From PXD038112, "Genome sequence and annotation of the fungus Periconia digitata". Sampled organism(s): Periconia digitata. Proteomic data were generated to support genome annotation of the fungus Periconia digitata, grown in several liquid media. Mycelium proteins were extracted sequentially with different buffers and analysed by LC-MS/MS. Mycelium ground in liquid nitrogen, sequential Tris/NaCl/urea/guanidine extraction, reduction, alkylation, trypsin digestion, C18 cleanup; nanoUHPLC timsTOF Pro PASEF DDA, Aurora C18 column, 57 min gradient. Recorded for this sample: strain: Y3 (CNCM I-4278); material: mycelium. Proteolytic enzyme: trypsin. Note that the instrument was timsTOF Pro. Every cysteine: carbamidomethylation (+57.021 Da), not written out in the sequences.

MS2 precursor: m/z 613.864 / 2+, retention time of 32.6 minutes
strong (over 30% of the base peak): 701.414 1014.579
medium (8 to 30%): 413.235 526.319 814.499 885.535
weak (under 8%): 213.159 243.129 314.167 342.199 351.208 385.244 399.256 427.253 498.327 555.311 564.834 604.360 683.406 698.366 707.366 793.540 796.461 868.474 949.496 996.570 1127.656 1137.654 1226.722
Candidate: VLEALPSSLGLK
Match probability: 99%
Formula: C56H99N13O17
Explained intensity: 95%
Precursor neutral mass: 1225.713 Da
Order not fixed by the main ion series: S7-K12
Marked peaks: 604.360 is y6 | 701.414 is y7 | 351.208 is y7^2 | 814.499 is y8 | 885.535 is y9 | 1014.579 is y10 | 1127.656 is y11 | 213.159 is b2 | 342.199 is b3 | 413.235 is b4 | 526.319 is b5 | 683.406 is y7-H2O | 996.570 is y10-H2O | 385.244 is a4 | 498.327 is a5 | 1226.722 is precursor | 314.167 is internal LEA | 427.253 is internal LEAL | 555.311 is internal PSSLGL